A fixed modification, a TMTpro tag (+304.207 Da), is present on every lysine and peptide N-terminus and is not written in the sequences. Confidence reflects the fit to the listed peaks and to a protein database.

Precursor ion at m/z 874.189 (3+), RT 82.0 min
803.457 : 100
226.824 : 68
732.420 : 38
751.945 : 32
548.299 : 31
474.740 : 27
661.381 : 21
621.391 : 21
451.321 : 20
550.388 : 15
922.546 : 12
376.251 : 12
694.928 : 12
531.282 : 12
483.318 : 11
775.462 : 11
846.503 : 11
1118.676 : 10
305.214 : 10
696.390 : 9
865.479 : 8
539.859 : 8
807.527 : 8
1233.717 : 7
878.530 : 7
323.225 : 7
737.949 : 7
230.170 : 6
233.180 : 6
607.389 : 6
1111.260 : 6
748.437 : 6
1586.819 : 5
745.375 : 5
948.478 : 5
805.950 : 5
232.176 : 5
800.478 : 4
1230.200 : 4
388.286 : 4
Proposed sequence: KVEIYFNPVDGSIVK
Confidence: 99%
Could also be: none in contention
Molecular formula: C104[13C]21H201N21[15N]6O32
Monoisotopic mass: 2619.5458 Da
Share of listed intensity explained: 27%
Bond coverage: 10 of 14
From protein: PepSY domain-containing protein (Bd0091, Q6MRI8)
Protein's organism: Bdellovibrio bacteriovorus
Observed mass: 2619.545 Da
Order not fixed by the main ion series: K1-E3, G11-I13
Fragment matches: whole tag 305.214; y1 451.321; b3^2+ 483.318; b4^2+ 539.859; y2 550.388; b5^2+ 621.391; b6^2+ 694.928; b7^2+ 751.945; b8^2+ 800.478; y5 807.527; y6 922.546; y8 1118.676

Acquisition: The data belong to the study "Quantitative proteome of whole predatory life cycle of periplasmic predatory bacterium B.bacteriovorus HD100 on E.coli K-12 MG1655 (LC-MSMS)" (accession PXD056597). This one is from Bdellovibrio bacteriovorus HD100. Sample details: strain: HD100 and K-12 MG1655; material: cell pellet; genotype: wild type; medium: Ca/HEPES buffer. Enzyme: trypsin. Tandem mass spectra were obtained on Orbitrap Fusion Lumos.